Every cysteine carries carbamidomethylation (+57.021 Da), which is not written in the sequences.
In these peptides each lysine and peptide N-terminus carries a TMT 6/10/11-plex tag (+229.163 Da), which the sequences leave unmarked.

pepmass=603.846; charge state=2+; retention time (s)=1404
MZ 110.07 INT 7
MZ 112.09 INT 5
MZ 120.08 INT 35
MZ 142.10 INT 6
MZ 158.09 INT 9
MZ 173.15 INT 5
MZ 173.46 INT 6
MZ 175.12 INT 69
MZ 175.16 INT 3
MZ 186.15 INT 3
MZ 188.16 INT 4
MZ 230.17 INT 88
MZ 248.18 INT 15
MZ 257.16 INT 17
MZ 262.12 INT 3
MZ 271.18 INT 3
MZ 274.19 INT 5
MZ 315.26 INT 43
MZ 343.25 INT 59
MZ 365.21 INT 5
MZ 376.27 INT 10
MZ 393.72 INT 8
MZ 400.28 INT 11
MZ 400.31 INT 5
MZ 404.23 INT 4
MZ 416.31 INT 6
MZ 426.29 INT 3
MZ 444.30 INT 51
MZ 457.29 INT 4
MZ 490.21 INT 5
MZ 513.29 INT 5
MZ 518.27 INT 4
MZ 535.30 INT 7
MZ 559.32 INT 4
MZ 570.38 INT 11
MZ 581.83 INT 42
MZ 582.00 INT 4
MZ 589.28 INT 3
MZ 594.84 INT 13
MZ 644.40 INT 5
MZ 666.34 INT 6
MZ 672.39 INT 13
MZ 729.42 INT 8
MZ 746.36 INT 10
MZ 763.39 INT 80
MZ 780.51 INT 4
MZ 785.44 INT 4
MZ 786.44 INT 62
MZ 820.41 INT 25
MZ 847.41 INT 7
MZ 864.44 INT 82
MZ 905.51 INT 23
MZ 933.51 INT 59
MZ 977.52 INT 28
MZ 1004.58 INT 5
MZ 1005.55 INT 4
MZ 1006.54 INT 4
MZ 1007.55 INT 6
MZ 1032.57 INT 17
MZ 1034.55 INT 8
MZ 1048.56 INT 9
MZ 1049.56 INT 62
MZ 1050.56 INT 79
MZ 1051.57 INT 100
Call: ITPMGGFVR 99%
Elemental formula: C52[13C]4H92N13[15N]O13S | Calculated mass: 1205.6794 Da | Explained intensity: 62% | Bonds covered: 8 of 8 | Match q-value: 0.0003 | Order taken from the database: none
Ions assigned: 175.12 [y1+], 274.19 [y2+], 535.30 [y5+], 666.34 [y6+], 763.39 [y7+], 864.44 [y8+], 343.25 [b1+], 444.30 [b2+], 672.39 [b4+], 729.42 [b5+], 786.44 [b6+], 933.51 [b7+], 1032.57 [b8+], 158.09 [y1-NH3+], 257.16 [y2-NH3+], 404.23 [y3-NH3+], 518.27 [y5-NH3+], 746.36 [y7-NH3+], 847.41 [y8-NH3+], 426.29 [b2-H2O+], 315.26 [a1+], 416.31 [a2+], 644.40 [a4+], 905.51 [a7+], 1004.58 [a8+], 594.84 [p-H2O++], 262.12 [internal GGF], 490.21 [internal PMGGF], 589.28 [internal PMGGFV], 112.09 [R-NH3 immonium], 120.08 [F immonium], 230.17 [intact tag]

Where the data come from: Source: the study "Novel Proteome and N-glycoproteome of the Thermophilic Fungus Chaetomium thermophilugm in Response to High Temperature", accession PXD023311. Taxonomy: Thermochaetoides thermophila. The sample: strain: CGMCC 3.17990; material: mycelium; medium: CCM medium; time: 3 days growth; temperature: 30, 50 and 55 °C mixed in one TMT set; fraction: 18. Protease: trypsin. Spectra from Q Exactive Plus, fragmentation method HCD.